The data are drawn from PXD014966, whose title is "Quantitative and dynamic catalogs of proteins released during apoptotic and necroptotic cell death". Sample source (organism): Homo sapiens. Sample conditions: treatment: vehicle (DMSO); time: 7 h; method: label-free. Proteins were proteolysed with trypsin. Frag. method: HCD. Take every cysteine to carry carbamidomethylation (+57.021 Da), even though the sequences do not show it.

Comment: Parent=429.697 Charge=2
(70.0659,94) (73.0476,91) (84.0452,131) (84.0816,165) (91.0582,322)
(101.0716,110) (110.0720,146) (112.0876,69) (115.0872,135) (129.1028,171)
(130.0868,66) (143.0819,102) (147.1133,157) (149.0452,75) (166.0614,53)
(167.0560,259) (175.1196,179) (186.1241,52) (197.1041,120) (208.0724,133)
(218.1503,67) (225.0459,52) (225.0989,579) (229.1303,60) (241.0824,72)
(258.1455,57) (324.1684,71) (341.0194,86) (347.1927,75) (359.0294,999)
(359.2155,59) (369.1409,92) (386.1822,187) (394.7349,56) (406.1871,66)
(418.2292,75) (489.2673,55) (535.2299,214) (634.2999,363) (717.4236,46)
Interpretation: SHVECAR
Certainty: confident, 99%
Also possible: nothing close
Molecular formula: C33H55N13O12S; Explained intensity: 37%; Cleavages seen: 5 of 6; Source protein: WD40 repeat-containing protein SMU1 (SMU1, Q2TAY7); Protein positions: 215-221; Protein's organism: Homo sapiens; Observed mass: 857.379 Da; Residues whose order the peaks leave open: C5-A6
Peak assignments:
mz,ion
175.1196,y1
406.1871,y3
535.2299,y4
634.2999,y5
386.1822,y6²⁺
225.0989,b2
324.1684,b3
229.1303,y2-NH3
197.1041,a2
84.0452,imm(E-H2O)
110.0720,imm(H)
112.0876,imm(R-NH3)